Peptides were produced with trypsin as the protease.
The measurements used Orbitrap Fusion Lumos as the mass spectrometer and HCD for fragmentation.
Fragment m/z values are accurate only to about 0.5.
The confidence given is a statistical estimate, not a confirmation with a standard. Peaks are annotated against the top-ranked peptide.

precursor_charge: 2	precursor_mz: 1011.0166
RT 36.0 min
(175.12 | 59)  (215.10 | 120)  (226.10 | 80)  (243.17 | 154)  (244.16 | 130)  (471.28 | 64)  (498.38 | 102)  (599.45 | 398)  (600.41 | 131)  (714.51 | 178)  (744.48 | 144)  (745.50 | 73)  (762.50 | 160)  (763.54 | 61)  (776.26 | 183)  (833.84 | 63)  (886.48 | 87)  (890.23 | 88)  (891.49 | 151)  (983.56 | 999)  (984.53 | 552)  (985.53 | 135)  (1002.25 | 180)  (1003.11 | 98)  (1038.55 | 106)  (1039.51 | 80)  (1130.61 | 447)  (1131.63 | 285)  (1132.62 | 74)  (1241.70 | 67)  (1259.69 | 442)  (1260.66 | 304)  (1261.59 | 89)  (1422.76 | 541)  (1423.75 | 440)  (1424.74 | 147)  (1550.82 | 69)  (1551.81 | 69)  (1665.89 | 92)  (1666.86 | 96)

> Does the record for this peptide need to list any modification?
No, nothing to report.

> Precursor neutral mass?
First m/z − 1.00728, then × 2: 2020.019 Da.

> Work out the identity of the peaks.
175.12 → y1 +R
498.38 → y4 +PII
599.45 → y5 +T
714.51 → y6 +D
886.48 → y8 +GD
983.56 → y9 +P
1130.61 → y10 +F
1259.69 → y11 +E
1422.76 → y12 +Y
1550.82 → y13 +K
776.26 → y13(2+)
1665.89 → y14 +D
833.84 → y14(2+)
890.23 → y15(2+) +L
243.17 → b2 +EL
471.28 → b4 +LD
762.50 → b6 +KY
891.49 → b7 +E
1038.55 → b8 +F
1241.70 → y11-H2O
744.48 → b6-H2O
215.10 → a2
1002.25 → parent-H2O(2+)
600.41 → y5 isotope
763.54 → b6 isotope
984.53 → y9 isotope
1039.51 → b8 isotope
1131.63 → y10 isotope
1260.66 → y11 isotope
1423.75 → y12 isotope
1551.81 → y13 isotope
1666.86 → y14 isotope

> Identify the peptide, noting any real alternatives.
ELLDKYEFPGDDTPIIR [0.99]

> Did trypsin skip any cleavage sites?
Yes; the enzyme missed 1, after K5.

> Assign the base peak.
The peak at m/z 983.56 is the ion y9, which here means the last 9 residues (PGDDTPIIR), charge 1+.

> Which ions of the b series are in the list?
b2, b4, b6, b7 and b8.

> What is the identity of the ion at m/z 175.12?
m/z 175.12 is labelled y1, which refers to the last residue (R), charge 1+.